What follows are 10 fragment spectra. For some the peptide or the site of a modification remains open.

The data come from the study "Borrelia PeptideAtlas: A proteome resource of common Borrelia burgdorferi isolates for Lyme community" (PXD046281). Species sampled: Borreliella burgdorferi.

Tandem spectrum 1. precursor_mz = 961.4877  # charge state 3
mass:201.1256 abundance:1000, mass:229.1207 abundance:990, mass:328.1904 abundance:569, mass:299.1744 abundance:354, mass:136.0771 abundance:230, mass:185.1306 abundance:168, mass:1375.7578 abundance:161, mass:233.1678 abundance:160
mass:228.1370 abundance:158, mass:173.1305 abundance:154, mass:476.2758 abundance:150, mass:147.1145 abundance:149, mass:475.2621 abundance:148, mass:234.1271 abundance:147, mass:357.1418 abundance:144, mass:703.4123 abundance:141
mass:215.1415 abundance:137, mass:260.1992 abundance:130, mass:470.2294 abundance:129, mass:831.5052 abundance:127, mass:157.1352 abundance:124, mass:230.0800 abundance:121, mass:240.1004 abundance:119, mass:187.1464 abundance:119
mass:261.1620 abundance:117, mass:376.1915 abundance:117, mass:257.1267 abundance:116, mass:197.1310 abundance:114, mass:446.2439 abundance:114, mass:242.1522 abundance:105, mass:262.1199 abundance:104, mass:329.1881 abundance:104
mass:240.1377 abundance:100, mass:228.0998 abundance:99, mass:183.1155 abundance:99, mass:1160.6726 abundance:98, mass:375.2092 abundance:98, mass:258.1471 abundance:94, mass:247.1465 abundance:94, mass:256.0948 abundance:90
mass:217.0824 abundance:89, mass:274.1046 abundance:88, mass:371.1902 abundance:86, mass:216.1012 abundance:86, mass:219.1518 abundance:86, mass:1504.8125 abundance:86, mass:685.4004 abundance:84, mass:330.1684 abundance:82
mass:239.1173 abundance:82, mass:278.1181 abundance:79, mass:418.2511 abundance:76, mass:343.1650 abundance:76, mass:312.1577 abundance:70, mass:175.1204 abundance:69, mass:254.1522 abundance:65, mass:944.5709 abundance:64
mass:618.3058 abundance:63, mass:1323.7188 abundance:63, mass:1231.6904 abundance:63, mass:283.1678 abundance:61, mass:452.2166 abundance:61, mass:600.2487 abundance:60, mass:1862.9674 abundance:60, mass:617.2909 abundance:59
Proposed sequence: unknown

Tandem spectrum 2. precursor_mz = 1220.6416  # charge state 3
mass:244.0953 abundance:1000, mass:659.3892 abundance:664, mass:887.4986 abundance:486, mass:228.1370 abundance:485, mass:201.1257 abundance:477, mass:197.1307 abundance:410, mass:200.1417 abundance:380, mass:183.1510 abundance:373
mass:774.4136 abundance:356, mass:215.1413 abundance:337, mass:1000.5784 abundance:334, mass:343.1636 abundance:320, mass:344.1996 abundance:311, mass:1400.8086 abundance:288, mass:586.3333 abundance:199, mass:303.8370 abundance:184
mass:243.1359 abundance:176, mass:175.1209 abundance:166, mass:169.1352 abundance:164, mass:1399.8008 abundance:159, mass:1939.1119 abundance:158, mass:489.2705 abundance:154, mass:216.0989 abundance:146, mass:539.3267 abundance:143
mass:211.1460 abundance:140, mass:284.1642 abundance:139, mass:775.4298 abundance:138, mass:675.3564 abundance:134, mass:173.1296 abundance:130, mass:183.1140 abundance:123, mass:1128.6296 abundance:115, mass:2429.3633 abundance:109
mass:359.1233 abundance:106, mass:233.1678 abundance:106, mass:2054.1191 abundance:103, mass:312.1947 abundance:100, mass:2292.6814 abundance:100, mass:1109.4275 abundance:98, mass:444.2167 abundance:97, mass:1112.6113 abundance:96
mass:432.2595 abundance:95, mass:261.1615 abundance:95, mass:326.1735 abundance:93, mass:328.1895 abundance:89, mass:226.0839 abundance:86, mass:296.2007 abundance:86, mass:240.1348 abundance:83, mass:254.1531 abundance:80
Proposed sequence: no reliable match

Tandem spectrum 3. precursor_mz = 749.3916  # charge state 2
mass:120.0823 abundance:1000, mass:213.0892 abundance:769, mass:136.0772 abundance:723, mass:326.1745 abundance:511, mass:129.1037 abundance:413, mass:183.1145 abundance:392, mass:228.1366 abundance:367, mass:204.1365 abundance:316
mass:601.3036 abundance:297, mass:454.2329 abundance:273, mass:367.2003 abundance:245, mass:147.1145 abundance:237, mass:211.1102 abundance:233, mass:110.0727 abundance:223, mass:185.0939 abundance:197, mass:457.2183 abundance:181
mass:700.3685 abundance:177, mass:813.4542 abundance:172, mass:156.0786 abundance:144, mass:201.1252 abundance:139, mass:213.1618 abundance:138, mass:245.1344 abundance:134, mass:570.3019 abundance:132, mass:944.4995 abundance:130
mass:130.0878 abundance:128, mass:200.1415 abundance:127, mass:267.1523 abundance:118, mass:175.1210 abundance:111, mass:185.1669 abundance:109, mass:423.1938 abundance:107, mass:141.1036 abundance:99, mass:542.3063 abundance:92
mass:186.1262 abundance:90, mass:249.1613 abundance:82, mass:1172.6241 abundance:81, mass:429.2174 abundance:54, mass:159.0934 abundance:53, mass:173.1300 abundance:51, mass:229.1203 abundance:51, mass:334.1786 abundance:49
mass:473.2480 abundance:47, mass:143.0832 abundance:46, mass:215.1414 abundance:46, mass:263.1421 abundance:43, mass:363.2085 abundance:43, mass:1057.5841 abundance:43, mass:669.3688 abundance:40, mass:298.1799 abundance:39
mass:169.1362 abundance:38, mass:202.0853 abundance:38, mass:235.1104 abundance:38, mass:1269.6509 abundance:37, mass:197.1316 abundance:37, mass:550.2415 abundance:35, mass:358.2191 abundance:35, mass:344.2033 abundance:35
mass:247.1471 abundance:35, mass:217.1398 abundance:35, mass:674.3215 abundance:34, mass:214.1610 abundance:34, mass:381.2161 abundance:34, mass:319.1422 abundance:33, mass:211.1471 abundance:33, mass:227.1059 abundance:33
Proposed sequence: LN(+0.98)PDLMLVFSYGK
Assignment confidence: 0.60
Also possible: LNPDLMLVFSYGK isolated at M+1, probability 0.35
Deamidation and a 13C precursor both add about 1 Da.
Ion assignments under the best match: 120.08 is immonium F, 213.09 is N(+0.98)P internal, 136.08 is immonium Y, 326.17 is b3, 129.10 is y1-H2O, 204.14 is y2, 601.30 is y5, 454.23 is y4, 367.20 is y3, 147.11 is y1, 211.11 is b2-H2O, 185.09 is N(+0.98)P-CO internal, 457.22 is PDLM internal, 700.37 is y6, 813.45 is y7, 201.13 is a2, 213.16 is LV internal, 245.13 is LM internal, 570.30 is PDLML internal, 944.50 is y8, 130.09 is y1-NH3, 185.17 is LV-CO internal, 423.19 is b4-H2O, 186.13 is y2-H2O, 1172.62 is y10, 229.12 is b2, 334.18 is VFS internal, 473.25 is DLML internal, 1057.58 is y9, 669.37 is PDLMLV internal, 298.18 is a3, 235.11 is FS internal, 1269.65 is y11, 358.22 is LML internal, 344.20 is MLV internal, 247.15 is VF internal, 217.14 is LM-CO internal, 214.16 is LV internal isotope

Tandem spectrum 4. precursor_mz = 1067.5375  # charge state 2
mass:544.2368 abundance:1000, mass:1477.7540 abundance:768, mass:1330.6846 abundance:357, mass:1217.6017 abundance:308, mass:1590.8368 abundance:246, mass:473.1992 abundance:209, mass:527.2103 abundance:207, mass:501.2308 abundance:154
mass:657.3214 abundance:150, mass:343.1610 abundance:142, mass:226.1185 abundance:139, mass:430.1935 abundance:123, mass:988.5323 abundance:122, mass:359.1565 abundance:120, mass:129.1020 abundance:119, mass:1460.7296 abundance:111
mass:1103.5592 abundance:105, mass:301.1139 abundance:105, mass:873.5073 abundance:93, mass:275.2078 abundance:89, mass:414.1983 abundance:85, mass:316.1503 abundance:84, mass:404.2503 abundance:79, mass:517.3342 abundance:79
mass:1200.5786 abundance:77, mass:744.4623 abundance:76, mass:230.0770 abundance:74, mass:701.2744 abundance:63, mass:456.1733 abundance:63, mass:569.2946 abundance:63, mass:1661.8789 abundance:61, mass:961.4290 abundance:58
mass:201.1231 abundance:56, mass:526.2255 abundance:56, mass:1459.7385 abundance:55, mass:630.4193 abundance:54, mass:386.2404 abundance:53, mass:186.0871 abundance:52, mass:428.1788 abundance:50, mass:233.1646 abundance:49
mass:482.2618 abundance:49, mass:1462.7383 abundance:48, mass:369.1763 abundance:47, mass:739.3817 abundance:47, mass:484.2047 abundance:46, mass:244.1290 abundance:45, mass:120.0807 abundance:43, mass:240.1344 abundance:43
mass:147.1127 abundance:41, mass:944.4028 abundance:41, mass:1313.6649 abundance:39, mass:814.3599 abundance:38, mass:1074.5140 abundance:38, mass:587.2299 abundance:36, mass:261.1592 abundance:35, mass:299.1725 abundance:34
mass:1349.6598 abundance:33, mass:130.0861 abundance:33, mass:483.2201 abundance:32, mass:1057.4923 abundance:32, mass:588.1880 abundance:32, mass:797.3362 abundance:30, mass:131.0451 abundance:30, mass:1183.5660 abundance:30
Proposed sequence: (+42.01)-SLDN(+0.98)AIFLNDDENLLEKK
Assignment confidence: 0.99
Ion assignments: 1477.75 is y12, 1330.68 is y11, 1217.60 is y10, 1590.84 is y13, 343.16 is LND internal, 988.53 is y8, 129.10 is y1-H2O, 1460.73 is y12-NH3, 1103.56 is y9, 873.51 is y7, 275.21 is y2, 404.25 is y3, 517.33 is y4, 1200.58 is y10-NH3, 744.46 is y6, 230.08 is ND internal, 1661.88 is y14, 1459.74 is y12-H2O, 630.42 is y5, 386.24 is y3-H2O, 233.16 is IF-CO internal, 739.38 is y12++, 120.08 is immonium F, 147.11 is y1, 1313.66 is y11-NH3, 261.16 is IF internal, 130.09 is y1-NH3

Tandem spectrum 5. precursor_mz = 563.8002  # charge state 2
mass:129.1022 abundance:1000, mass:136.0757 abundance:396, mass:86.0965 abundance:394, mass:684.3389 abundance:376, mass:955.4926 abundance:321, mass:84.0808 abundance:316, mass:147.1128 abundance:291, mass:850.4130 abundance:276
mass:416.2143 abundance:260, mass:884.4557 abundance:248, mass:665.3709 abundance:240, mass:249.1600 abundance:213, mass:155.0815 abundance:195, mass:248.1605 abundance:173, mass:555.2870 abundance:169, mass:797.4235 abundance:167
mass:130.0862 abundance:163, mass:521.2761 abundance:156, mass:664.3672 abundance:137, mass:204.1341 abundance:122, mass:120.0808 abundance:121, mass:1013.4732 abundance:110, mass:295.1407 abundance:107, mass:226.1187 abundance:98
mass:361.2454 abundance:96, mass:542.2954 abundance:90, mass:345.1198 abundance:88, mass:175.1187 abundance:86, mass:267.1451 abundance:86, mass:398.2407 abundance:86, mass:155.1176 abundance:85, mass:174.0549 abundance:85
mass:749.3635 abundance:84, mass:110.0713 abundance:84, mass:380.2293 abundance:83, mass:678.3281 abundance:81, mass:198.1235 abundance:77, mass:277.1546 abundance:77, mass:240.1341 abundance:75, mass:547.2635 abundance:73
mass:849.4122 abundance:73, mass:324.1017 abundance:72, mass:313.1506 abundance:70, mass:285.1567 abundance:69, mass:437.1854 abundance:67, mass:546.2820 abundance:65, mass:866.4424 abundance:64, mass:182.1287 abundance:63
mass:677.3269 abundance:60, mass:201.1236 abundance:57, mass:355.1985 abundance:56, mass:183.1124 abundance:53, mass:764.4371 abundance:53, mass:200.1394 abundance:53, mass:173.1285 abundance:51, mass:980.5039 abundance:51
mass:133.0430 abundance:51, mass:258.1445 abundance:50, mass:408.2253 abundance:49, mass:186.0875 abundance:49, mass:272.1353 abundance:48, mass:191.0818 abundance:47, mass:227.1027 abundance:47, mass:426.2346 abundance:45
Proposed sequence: no confident match

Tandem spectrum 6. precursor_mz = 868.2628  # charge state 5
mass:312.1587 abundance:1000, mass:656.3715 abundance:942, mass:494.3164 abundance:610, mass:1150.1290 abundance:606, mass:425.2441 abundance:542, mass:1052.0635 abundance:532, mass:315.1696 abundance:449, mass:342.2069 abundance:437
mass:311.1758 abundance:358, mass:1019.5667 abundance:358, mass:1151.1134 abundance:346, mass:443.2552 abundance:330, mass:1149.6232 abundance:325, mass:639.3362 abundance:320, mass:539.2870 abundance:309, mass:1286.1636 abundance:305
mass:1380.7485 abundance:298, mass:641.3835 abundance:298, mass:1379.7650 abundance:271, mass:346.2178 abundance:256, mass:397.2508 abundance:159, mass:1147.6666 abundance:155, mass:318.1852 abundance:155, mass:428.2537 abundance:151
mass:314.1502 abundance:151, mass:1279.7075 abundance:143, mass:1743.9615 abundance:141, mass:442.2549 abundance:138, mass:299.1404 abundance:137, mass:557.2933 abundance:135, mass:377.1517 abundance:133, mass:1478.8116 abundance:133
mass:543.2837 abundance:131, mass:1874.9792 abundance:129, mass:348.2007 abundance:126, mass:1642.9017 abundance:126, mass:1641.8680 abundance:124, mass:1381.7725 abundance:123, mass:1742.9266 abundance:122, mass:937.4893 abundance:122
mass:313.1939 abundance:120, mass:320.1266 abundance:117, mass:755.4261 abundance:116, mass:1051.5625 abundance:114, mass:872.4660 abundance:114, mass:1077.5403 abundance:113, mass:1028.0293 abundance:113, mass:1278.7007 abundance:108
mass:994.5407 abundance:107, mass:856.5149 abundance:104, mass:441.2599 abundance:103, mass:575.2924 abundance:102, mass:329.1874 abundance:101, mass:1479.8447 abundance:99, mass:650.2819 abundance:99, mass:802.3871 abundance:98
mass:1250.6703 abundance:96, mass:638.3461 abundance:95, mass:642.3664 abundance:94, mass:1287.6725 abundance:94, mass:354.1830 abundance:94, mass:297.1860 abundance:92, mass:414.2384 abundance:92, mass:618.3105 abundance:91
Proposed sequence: DIITNVVSSGFDGIFVVASN(+0.98)PVDIMTYVTMKYSKFPIHK isolated at M+3
Assignment confidence: 0.85
Also possible: DIITNVVSSGFDGIFVVASNPVDIMTYVTMKYSKFPIHK isolated at M+4, probability 0.15
Deamidation and a 13C precursor both add about 1 Da.
Ion assignments under the best match: 312.16 is N(+0.98)PV internal, 656.37 is b6, 494.32 is y4, 1150.13 is y19++ isotope, 425.24 is b4-H2O, 1052.06 is y17++ isotope, 315.17 is TNV internal, 342.21 is b3, 311.18 is ITN-H2O internal, 1019.57 is y8, 443.26 is b4, 1149.62 is y19++, 639.34 is b6-NH3, 539.29 is b5-H2O, 1286.16 is y22++, 1380.75 is y11 isotope, 641.38 is y5, 1379.77 is y11, 346.22 is FVV internal, 397.25 is y3, 1147.67 is y9, 318.19 is GIF internal, 428.25 is ITNV internal, 1279.71 is y10 isotope, 557.29 is b5, 377.15 is GFDG internal, 1478.81 is y12, 348.20 is PIH internal, 1641.87 is y13, 1381.77 is y11 2nd isotope, 1742.93 is y14, 937.49 is y15++, 313.19 is NVV internal, 320.13 is GFD internal, 755.43 is b7, 1051.56 is y17++, 1278.70 is y10, 856.51 is y7, 329.19 is ITN internal, 1250.67 is y21++, 638.35 is b6-H2O, 1287.67 is b13-H2O, 414.24 is TNVV internal

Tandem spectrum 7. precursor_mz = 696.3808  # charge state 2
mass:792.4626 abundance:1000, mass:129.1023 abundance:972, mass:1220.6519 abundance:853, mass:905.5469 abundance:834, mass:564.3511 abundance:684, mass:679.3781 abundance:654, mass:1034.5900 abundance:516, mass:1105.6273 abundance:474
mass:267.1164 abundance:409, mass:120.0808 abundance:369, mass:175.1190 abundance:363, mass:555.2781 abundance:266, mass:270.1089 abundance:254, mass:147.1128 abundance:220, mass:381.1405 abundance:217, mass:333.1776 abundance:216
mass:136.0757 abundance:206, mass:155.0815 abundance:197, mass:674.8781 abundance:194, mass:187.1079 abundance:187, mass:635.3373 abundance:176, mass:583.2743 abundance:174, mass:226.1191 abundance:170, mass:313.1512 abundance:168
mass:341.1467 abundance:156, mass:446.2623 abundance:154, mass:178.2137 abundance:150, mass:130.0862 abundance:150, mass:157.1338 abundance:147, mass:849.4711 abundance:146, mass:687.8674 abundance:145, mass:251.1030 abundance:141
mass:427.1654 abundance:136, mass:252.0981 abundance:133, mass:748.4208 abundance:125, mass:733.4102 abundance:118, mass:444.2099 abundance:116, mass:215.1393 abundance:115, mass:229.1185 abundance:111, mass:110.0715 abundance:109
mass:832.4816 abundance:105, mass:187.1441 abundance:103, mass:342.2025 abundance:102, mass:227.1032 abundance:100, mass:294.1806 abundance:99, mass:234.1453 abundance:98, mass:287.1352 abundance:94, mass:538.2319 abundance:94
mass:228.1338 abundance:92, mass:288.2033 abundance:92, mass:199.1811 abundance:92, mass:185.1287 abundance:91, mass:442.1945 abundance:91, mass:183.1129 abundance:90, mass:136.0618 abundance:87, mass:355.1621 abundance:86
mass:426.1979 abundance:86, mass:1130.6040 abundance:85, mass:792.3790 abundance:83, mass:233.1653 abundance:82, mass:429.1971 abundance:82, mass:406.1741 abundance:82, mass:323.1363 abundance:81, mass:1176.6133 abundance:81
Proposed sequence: none found

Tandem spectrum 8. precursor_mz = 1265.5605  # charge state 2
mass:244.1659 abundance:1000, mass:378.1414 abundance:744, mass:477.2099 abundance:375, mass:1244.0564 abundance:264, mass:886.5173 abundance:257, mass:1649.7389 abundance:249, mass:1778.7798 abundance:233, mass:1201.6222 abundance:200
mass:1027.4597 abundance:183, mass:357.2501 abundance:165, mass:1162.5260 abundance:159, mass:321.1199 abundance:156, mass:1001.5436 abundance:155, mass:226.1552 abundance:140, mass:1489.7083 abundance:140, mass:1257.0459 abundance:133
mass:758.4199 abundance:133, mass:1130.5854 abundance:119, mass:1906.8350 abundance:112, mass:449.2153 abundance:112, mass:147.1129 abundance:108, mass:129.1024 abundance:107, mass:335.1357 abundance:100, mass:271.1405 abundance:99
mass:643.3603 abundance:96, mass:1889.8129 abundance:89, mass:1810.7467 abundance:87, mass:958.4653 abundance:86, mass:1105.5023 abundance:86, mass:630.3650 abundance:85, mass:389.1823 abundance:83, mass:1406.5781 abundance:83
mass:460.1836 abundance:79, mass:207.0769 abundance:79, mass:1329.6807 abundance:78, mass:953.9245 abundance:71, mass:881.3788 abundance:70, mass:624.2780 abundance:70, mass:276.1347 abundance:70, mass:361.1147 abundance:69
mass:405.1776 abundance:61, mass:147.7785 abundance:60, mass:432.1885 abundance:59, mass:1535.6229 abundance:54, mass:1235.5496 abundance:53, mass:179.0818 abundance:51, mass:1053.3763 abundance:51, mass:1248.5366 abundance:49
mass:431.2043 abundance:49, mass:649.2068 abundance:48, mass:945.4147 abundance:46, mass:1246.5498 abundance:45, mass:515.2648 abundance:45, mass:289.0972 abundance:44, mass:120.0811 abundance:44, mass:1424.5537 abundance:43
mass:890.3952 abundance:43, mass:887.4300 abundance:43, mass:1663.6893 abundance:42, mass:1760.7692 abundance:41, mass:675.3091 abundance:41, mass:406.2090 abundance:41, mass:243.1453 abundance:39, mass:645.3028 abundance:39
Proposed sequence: (+42.01)-YN(+0.98)GVFQEC(+57.02)C(+57.02)QAEDKGAC(+57.02)LLPK
Assignment confidence: 0.99
Ion assignments: 244.17 is y2, 886.52 is y8, 1649.74 is y14, 1778.78 is y15, 1201.62 is y11, 1027.46 is y17++, 357.25 is y3, 1001.54 is y9, 226.16 is y2-H2O, 1489.71 is y13, 1257.05 is parent-NH3++, 758.42 is y7, 1130.59 is y10, 1906.84 is y16, 147.11 is y1, 129.10 is y1-H2O, 1889.81 is y16-NH3, 1105.50 is y19++, 630.37 is y5, 1329.68 is y12, 953.92 is y16++, 881.38 is b7, 276.13 is FQ internal, 405.18 is FQE internal, 945.41 is y16-NH3++, 289.10 is C(+57.02)Q internal, 120.08 is immonium F, 1760.77 is y15-H2O

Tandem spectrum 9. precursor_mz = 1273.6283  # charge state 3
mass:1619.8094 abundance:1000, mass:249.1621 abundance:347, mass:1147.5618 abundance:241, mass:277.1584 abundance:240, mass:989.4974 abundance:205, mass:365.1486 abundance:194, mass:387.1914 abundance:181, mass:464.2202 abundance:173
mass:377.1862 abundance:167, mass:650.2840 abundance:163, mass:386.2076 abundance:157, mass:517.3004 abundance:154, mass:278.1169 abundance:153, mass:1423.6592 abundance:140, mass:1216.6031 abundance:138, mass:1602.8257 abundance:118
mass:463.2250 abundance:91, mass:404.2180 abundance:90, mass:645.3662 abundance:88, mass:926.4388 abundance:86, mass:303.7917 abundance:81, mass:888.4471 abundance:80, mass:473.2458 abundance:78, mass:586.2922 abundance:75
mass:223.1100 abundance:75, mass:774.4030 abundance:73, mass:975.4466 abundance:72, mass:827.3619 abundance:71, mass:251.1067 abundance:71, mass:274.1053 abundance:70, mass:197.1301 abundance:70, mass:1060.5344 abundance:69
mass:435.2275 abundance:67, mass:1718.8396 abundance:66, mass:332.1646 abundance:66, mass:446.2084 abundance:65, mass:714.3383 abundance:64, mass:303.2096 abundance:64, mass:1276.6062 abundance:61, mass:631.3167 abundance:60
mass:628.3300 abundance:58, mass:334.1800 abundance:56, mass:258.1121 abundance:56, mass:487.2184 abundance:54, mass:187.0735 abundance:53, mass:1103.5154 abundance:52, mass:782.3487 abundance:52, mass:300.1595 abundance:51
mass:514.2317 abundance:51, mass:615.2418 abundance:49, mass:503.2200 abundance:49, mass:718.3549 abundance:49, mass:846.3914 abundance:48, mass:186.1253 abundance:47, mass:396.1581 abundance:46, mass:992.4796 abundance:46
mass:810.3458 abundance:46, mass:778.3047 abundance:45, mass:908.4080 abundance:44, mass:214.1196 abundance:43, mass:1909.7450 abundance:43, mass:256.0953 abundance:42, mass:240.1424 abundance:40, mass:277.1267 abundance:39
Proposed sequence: no peptide assigned

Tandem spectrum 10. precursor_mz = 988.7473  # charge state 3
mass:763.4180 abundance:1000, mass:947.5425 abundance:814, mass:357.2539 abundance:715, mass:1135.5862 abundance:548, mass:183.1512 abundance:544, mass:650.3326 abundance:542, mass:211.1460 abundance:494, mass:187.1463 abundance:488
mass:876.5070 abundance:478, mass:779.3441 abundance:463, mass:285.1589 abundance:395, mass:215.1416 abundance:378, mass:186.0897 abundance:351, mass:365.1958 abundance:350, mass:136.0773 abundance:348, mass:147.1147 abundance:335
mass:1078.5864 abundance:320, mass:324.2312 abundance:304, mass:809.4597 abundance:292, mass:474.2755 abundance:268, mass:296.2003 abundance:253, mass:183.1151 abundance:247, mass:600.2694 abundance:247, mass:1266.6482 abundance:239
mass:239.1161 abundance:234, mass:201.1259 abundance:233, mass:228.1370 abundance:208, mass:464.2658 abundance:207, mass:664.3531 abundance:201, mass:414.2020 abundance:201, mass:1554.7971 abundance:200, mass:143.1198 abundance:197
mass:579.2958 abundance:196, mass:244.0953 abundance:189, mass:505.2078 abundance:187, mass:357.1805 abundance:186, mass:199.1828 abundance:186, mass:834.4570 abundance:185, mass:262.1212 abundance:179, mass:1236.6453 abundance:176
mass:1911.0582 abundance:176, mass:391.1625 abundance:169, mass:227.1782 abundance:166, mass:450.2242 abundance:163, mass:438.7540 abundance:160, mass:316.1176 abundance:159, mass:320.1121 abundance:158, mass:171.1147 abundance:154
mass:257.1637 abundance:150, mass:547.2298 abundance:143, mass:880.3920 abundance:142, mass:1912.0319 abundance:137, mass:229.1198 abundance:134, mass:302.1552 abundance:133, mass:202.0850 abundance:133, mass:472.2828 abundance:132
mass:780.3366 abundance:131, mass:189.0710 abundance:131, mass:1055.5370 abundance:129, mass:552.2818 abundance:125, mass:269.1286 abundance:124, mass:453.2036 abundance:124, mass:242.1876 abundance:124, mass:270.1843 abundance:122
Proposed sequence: no reliable match